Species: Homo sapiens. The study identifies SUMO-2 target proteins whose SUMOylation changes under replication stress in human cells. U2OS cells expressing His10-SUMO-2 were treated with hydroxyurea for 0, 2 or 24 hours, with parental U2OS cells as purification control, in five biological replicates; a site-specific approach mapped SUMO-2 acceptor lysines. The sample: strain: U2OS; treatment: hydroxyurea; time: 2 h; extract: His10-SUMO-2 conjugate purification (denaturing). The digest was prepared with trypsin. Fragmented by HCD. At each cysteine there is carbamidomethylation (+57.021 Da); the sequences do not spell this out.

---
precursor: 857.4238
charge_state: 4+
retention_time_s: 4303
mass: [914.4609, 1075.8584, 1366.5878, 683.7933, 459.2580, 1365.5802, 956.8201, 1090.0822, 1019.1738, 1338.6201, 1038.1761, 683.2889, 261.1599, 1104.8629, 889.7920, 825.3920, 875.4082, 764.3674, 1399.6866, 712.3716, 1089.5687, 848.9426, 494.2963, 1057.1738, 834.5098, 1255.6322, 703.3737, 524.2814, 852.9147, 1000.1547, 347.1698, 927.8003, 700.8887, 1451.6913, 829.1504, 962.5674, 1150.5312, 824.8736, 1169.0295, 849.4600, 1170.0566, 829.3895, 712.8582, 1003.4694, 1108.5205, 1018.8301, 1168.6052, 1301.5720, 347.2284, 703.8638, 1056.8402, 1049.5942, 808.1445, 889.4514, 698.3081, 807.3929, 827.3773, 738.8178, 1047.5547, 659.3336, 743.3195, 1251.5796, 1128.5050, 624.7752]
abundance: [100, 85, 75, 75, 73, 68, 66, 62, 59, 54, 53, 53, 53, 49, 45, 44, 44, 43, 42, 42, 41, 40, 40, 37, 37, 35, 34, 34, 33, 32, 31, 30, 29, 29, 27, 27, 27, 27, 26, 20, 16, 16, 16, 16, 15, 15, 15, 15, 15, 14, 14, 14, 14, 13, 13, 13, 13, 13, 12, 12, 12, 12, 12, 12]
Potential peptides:
- LSGGGGESDGFFHPEGQPQRLPQPPEVGPQPAR selected as M+1 0.90
Modified residues: none | Calculated monoisotopic mass: 3424.6549 Da | Cleavages seen: 9 of 32 | Measured neutral mass: 3425.666 Da (M+1 peak) | Order taken from the database: G6-E7, G10-H13, P14-Q23, P24-R33
Peak assignments: 1047.5547 is y10 | 524.2814 is y10 2+ | 1089.5687 is y20 2+ | 889.4514 is y24 3+ | 927.8003 is y25 3+ | 956.8201 is y26 3+ | 1018.8301 is y28 3+ | 1056.8402 is y30 3+ | 1075.8584 is y31 3+ | 1104.8629 is y32 3+ | 624.7752 is b13 2+ | 1255.6322 is y12-NH3 | 852.9147 is precursor-NH3 4+ | 889.7920 is y24 3+ M+1 | 1057.1738 is y30 3+ M+1